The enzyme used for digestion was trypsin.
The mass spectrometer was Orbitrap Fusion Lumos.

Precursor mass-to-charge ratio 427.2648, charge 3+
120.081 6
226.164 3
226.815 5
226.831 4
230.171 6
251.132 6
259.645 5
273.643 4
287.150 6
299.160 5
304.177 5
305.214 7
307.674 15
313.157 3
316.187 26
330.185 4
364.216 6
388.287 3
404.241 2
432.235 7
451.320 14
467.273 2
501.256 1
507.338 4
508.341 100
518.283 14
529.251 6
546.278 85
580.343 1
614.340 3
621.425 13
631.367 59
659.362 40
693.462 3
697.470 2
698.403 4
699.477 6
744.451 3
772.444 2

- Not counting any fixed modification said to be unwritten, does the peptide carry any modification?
  Yes: a TMTpro tag on K8.

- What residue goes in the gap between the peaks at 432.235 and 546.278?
  The spacing of 114.043 matches asparagine (N), whose residue mass is 114.043.

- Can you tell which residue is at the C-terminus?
  Lysine, symbol K.

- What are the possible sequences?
  FRQNLLGK(tmtpro) [0.99]

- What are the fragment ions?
  508.34 y2+; 546.28 b4+; 631.37 a5+; 659.36 b5+; 451.32 y1+; 518.28 a4+; 621.43 y3+; 432.24 b3+; 305.21 tag ion; 529.25 b4-NH3+; 287.15 b2-NH3+; 120.08 imm(F); 304.18 b2+; 273.64 b4++; 330.19 b5++; 744.45 a6+; 226.16 y1++; 404.24 a3+; 772.44 b6+